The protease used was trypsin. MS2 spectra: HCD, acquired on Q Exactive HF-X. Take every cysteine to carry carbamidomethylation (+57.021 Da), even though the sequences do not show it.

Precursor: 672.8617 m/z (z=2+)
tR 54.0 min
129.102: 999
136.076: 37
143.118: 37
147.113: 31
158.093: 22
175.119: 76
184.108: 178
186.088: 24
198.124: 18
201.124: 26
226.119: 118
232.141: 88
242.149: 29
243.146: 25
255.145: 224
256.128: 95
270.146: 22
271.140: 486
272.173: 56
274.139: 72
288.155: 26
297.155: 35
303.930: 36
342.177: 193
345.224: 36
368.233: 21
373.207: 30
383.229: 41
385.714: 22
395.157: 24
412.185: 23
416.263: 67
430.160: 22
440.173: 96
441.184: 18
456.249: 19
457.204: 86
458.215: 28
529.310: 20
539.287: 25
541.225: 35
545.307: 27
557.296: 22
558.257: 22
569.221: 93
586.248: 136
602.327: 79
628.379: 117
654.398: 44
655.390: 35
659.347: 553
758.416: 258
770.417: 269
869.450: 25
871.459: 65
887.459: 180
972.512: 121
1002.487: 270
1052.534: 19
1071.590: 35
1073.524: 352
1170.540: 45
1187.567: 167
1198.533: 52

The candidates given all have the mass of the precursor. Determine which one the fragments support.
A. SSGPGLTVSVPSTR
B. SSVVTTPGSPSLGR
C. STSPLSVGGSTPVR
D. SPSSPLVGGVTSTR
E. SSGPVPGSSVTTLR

SSVVTTPGSPSLGR, option B.

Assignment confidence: confident, 99%
Peak annotations: 175.12: y1, 232.14: y2, 345.22: y3, 529.31: y5, 770.42: y8, 385.71: y8++, 871.46: y9, 972.51: y10, 1071.59: y11, 274.14: b3, 373.21: b4, 158.09: y1-NH3, 256.13: b3-H2O, 456.25: b5-H2O, 557.30: b6-H2O